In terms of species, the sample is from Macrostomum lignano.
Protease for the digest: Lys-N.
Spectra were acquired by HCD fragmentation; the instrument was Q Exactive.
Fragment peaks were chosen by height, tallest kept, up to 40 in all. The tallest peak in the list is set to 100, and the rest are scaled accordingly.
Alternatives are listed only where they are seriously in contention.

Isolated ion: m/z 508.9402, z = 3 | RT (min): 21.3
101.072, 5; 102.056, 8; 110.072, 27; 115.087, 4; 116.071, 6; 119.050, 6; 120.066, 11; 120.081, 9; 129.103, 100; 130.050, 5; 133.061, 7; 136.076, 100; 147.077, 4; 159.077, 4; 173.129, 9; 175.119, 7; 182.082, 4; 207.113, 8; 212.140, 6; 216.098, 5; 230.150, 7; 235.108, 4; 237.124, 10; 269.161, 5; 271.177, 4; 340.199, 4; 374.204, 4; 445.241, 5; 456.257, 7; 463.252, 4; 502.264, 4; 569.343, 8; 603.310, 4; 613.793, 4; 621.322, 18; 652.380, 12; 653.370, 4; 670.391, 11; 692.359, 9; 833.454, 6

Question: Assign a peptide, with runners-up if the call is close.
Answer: {"KVGNGLTYAGTKSQT": "99%"}

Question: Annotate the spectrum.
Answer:
- 101.072: imm. Q
- 102.056: y1-18
- 120.066: y1
- 136.076: imm. Y
- 159.077: internal GT
- 207.113: internal YA-28
- 212.140: internal TK-18
- 216.098: internal SQ
- 230.150: internal TK
- 235.108: internal YA
- 374.204: internal GTKS
- 445.241: y4-18
- 456.257: b5
- 463.252: y4
- 569.343: b6
- 603.310: y6-18
- 621.322: y6
- 652.380: b7-18
- 653.370: b7-17
- 670.391: b7
- 692.359: y7
- 833.454: b8

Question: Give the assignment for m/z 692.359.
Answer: At m/z 692.359 the ion is y7, which denotes the last 7 residues (AGTKSQT), charge 1+.

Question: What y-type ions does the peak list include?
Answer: y1, y4, y6 and y7.